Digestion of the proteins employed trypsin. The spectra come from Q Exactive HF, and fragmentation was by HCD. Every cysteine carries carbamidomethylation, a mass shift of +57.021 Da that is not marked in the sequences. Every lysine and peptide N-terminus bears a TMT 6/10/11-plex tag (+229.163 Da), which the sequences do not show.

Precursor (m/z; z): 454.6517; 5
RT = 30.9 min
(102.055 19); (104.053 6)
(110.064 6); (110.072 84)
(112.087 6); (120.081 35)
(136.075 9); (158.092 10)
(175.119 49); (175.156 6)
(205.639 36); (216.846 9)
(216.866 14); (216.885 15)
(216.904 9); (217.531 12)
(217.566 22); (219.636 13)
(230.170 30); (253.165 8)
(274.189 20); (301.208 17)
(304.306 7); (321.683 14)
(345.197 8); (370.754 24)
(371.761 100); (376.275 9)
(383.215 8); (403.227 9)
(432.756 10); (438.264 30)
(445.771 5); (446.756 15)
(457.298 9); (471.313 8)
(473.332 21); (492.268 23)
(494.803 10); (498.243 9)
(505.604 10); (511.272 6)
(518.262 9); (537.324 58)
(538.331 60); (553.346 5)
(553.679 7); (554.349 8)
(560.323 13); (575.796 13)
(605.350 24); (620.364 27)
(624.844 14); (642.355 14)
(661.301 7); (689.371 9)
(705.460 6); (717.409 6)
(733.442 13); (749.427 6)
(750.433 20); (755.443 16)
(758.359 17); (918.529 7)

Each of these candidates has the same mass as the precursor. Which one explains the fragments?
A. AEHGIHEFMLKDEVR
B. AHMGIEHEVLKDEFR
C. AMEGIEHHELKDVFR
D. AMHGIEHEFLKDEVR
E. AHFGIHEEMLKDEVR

E.

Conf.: near certain
Interpreted peaks: 102.055 E immonium | 104.053 M immonium | 110.072 H immonium | 112.087 R-NH3 immonium | 120.081 F immonium | 158.092 y1-NH3 | 175.119 y1 | 219.636 b2++ | 230.170 whole tag | 274.189 y2 | 301.208 b1 | 321.683 b4++ | 403.227 y3 | 438.264 b2 | 446.756 b6++ | 494.803 y6++ | 505.604 y10+++ | 511.272 b7++ | 518.262 y4 | 560.323 y7++ | 575.796 b8++ | 624.844 y8++ | 642.355 b4 | 689.371 y9++ | 755.443 b5